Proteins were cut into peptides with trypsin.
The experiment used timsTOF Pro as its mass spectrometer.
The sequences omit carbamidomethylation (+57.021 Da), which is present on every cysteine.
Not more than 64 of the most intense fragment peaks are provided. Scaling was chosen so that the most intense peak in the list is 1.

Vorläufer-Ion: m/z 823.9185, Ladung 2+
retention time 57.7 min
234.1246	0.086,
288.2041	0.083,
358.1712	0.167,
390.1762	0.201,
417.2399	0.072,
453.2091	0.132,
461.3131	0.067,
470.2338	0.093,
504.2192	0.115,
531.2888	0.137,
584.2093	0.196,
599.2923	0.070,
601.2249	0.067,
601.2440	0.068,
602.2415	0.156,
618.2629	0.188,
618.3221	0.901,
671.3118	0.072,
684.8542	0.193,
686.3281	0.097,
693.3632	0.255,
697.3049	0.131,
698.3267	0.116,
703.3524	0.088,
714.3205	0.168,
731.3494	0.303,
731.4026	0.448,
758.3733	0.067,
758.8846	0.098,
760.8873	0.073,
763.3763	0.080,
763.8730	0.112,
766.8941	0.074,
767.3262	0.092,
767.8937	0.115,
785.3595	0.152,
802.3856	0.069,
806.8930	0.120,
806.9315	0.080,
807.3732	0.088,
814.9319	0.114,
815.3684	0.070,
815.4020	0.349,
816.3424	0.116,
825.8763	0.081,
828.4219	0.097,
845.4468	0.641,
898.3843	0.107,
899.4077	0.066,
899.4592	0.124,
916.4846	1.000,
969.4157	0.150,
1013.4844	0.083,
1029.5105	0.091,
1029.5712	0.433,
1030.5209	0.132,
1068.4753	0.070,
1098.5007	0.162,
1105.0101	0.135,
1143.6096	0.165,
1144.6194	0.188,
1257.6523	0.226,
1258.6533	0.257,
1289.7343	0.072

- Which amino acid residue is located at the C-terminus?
  That is arginine (R).

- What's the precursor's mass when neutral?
  In daltons, 1645.822, from (m/z − 1.00728) × 2.

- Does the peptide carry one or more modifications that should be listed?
  No modifications to list.

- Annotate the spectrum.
  y2 (288.2041), y3 (417.2399), y4 (531.2888), y5 (618.3221), y6 (731.4026), y7 (845.4468), y8 (916.4846), y9 (1029.5712), y10 (1143.6096), y11 (1257.6523), y12++ (693.3632), y13++ (766.8941), b3 (390.1762), b4 (504.2192), b5 (618.2629), b6 (731.3494), b7 (802.3856), b9 (1029.5105), y7-NH3 (828.4219), y8-NH3 (899.4592), y12-NH3++ (684.8542), y13-NH3++ (758.3733), b5-NH3 (601.2440), b6-NH3 (714.3205), b7-NH3 (785.3595), b8-NH3 (899.4077), a2 (234.1246), a6 (703.3524), p-NH3++ (815.4020), internal QNNL (470.2338), y10 isotope (1144.6194), y11 isotope (1258.6533)

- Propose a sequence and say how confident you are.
  * NFQNNLANISNEIR (99%)

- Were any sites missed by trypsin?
  Missed cleavages: none.